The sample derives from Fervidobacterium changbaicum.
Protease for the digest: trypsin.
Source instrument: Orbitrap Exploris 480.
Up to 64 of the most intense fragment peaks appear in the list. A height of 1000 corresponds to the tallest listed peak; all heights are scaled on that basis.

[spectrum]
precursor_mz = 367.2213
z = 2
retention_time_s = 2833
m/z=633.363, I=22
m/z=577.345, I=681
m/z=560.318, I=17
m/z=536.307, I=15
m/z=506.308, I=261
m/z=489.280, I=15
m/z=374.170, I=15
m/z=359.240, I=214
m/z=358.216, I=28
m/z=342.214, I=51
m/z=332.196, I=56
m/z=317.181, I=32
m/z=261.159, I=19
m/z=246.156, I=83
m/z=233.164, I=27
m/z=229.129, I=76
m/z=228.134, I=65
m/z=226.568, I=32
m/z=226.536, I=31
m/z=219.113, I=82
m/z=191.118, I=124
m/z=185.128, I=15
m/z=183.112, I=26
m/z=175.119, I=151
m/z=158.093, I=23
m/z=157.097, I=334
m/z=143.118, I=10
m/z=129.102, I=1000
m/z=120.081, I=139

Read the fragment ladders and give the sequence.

Neutral precursor mass: 732.428 Da, from m/z 367.2213 at charge 2+.

Beginning at water plus a proton (19.018), read the y ions from the C-terminus:
y1 175.119: +156.101 = R
y2 246.156: +71.037 = A
y3 359.240: +113.084 = L/I
y4 506.308: +147.068 = F
y5 577.345: +71.037 = A
Delta mass, final y ion to intact peptide (MH+): 156.09 = a mass that would fit R, or G + V

b ladder as read from the N-terminus, with a proton (1.007) as the base:
b ion 157.097: +156.090 = a mass that would fit R, or G + V
b ion 228.134: +71.037 = A

Partial sequence: (156.090 Da)AFLAR. L stands for leucine or isoleucine, which have the same mass.

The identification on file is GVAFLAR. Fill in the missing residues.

- GV: calculated 156.090, observed 156.090
Calculated mass 732.428 Da; observed 732.428 Da.

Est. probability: 99%
What each peak is: 120.081 [imm(F)] | 129.102 [a2] | 157.097 [b2] | 158.093 [y1-NH3] | 175.119 [y1] | 185.128 [int(LA)] | 191.118 [int(AF-CO)] | 219.113 [int(AF)] | 228.134 [b3] | 229.129 [y2-NH3] | 233.164 [int(FL-CO)] | 246.156 [y2] | 261.159 [int(FL)] | 332.196 [int(AFL)] | 342.214 [y3-NH3] | 358.216 [parent-H2O 2+] | 359.240 [y3] | 489.280 [y4-NH3] | 506.308 [y4] | 560.318 [y5-NH3] | 577.345 [y5]